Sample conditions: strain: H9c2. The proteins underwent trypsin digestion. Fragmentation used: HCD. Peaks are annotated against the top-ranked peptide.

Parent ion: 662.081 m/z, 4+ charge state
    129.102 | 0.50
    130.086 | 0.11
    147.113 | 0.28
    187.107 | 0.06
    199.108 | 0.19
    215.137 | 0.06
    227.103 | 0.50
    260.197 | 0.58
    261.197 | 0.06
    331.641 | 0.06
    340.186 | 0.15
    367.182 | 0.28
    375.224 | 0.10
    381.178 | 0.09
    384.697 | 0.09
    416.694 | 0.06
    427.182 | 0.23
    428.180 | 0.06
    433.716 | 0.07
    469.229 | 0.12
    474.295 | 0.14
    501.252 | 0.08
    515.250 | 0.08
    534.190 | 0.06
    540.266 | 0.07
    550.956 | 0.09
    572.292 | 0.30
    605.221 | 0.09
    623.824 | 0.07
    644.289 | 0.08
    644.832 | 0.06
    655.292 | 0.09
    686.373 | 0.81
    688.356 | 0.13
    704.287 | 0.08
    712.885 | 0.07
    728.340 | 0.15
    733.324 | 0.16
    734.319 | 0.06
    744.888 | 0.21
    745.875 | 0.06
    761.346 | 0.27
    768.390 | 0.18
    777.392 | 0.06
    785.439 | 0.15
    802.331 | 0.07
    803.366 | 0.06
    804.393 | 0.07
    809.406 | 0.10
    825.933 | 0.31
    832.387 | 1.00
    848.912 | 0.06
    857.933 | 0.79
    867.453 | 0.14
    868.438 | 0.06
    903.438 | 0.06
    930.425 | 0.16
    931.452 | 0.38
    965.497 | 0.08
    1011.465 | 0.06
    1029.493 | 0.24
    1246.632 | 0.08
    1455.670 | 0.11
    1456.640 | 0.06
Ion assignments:
y1 +K 147.113
y2 +I 260.197
y3 +D 375.224
y4 +V 474.295
y6 +PD 686.373
y7 +V 785.439
y11 1246.632
y11++ 623.824
y12++ +E 688.356
y13++ +I 744.888
y14++ +E 809.406
y15++ +P 857.933
y15+++ 572.292
b6++ 331.641
b7 +V 761.346
b7++ 381.178
b8 +A 832.387
b8++ 416.694
b9 +V 931.452
y1-H2O 129.102
y1-NH3 130.086
y13-CH4SO++ 712.885
y15-CH4SO++ 825.933
y15-H2O++ 848.912
b8-CH4SO 768.390
b9-CH4SO 867.453
b10-NH3 1011.465
a8 804.393
PE-CO internal 199.108
PE internal 227.103
PEI internal 340.186
PDVD internal 427.182
PEIE internal 469.229
PDVDI internal 540.266
PEIEGE internal 655.292
Best candidate: VKGDM(ox)DVAVPEIEGEM(ox)KVPDVDIK [almost certain, 99%]
Modified residues: oxidation on M5 and oxidation on M16 | Calculated monoisotopic mass: 2644.2976 Da | Explained intensity: 76% | Backbone bonds with an ion: 14 of 23 | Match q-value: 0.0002 | Precursor neutral mass: 2644.295 Da